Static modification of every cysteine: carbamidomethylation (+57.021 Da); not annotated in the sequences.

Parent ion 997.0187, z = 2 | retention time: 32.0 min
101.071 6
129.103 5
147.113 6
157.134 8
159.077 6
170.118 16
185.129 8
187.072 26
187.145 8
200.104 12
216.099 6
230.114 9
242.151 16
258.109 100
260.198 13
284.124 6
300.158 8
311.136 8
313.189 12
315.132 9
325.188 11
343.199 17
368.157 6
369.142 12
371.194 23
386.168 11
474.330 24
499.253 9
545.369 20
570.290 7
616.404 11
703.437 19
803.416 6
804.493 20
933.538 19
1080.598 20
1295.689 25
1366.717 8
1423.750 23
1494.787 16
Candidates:
#1 ADALQAGASQFETSAAK[hydroxyisobutyryl]LK (prob. 0.90)
Mods: hydroxyisobutyrylation on K17
Precursor error: +3.2 ppm
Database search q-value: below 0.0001
Precursor neutral mass: 1992.023 Da
Annotated peaks: 101.071 (imm(Q)) | 129.103 (y1-H2O) | 147.113 (y1) | 157.134 (int. AL-CO) | 159.077 (a2) | 185.129 (int. AL) | 187.072 (b2) | 200.104 (int. QA) | 216.099 (int. SQ) | 230.114 (a3) | 242.151 (int. LQ) | 258.109 (b3) | 260.198 (y2) | 300.158 (int. DAL) | 313.189 (int. ALQ) | 343.199 (a4) | 371.194 (b4) | 474.330 (y3) | 499.253 (b5) | 545.369 (y4) | 570.290 (b6) | 616.404 (y5) | 703.437 (y6) | 803.416 (y15-NH3++) | 804.493 (y7) | 933.538 (y8) | 1080.598 (y9) | 1295.689 (y11) | 1366.717 (y12) | 1423.750 (y13) | 1494.787 (y14)

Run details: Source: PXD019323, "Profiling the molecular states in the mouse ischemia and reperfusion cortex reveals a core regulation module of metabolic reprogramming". The sample was obtained from Mus musculus. Proteins were proteolysed with trypsin. Peptides were fragmented with HCD and the spectra were recorded on Q Exactive Plus.